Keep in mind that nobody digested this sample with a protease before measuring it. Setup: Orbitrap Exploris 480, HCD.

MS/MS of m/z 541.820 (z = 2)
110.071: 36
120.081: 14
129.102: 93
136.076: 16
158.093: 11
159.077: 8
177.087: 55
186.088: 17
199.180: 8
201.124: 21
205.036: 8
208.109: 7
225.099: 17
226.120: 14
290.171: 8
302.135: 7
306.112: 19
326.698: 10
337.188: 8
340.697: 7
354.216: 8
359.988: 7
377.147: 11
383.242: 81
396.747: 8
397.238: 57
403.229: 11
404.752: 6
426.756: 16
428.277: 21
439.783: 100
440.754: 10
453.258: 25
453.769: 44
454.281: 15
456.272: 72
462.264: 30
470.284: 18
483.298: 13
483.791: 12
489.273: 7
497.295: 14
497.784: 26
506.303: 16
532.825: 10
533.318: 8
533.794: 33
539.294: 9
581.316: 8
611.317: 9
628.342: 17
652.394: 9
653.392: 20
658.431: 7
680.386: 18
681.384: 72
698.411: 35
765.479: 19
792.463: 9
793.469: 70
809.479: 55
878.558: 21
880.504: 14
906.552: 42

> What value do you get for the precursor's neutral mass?
Take the m/z, subtract 1.00728, multiply what remains by 2, and you get 1081.625 Da.

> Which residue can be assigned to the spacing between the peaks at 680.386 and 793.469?
The difference is 113.083, which corresponds to leucine or isoleucine (L/I), residue mass 113.084.

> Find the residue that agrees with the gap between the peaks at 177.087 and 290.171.
That is a gap of 113.084, so it matches leucine or isoleucine (L/I) (residue mass 113.084).

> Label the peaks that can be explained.
177.09 -> y2 +SA, 290.17 -> y3 +I, 658.43 -> y6 +RVI, 581.32 -> b6, 680.39 -> b7 +V, 340.70 -> b7++, 793.47 -> b8 +I, 397.24 -> b8++, 906.55 -> b9 +I, 497.30 -> b10++ +S, 159.08 -> y2-H2O, 652.39 -> a7, 765.48 -> a8, 878.56 -> a9, 186.09 -> int. GGA

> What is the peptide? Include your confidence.
1. (-17.03)-QGGAKRVIISA - 99%
Apparently also in the isolation window: RWLPQKNAA/2 at m/z 542.31, with 403.23 -> y4, 456.27 -> b3, 628.34 -> y6, 681.38 -> b5, 809.48 -> b6